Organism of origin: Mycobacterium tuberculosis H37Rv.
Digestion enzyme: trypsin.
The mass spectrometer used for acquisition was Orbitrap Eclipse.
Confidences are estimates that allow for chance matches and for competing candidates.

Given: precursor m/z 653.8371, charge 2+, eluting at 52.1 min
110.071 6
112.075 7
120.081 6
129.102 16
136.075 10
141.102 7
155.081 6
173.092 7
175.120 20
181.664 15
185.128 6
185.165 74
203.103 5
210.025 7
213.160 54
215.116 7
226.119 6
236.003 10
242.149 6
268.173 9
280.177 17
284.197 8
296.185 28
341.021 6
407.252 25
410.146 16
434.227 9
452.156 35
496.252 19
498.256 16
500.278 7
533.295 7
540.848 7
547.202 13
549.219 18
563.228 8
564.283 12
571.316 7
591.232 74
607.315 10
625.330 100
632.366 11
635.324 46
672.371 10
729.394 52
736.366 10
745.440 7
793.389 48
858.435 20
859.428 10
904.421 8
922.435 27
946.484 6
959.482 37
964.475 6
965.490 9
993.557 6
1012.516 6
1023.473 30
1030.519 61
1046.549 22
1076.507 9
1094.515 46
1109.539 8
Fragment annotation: 175.120 y1; 564.283 y4; 635.324 y5; 736.366 y6; 793.389 y7; 922.435 y8; 1023.473 y9; 1094.515 y10; 213.160 b2; 284.197 b3; 571.316 b6; 672.371 y6-64; 729.394 y7-64; 858.435 y8-64; 904.421 y8-18; 959.482 y9-64; 1030.519 y10-64; 1076.507 y10-18; 185.165 a2
Top hit: VLATEGTAEM[Oxidation]LR 0.99
Elemental formula: C54H95N15O20S
Calculated mass: 1305.6599 Da
Intensity explained: 48%
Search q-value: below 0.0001
From protein: Carbamoyl phosphate synthase large chain (carB, P9WPK3)
Residues: 1000-1011
Organism: Mycobacterium tuberculosis
Measured neutral mass: 1305.660 Da
Residues whose order the peaks leave open: V1-L2, E9-L11